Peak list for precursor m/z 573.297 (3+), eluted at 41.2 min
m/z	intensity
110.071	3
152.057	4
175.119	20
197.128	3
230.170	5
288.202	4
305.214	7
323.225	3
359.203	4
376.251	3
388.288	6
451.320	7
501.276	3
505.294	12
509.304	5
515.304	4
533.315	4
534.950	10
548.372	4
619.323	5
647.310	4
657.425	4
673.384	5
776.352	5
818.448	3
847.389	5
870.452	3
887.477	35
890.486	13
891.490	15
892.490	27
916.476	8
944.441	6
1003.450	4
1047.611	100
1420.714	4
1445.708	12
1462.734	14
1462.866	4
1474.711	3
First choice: [+304.2071]-AEPATPAEAAQSDR
Confidence: secure
Modifications: a TMTpro tag on the N-terminus; Molecular formula: C65[13C]7H117N19[15N]2O27; Intensity explained: 17%; Order not fixed by the main ion series: P3-A4, A9-D13
Assigned peaks: 175.12 y1+ | 305.21 tag ion | 376.25 b1+ | 505.29 b2+ | 647.31 y6+ | 673.38 b4+ | 776.35 y7+ | 847.39 y8+ | 944.44 y9+

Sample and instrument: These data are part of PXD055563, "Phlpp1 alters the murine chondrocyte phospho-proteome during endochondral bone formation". The sample derives from Mus musculus. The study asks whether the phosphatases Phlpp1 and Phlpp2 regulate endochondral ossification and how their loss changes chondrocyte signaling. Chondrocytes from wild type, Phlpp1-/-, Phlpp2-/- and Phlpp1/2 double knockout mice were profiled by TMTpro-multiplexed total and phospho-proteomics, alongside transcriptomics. Conditions of this sample: material: chondrocytes; extract: phosphopeptide enriched (Fe-NTA); fraction: 08. The peptides come from proteins digested with trypsin. Run on Orbitrap Fusion Lumos.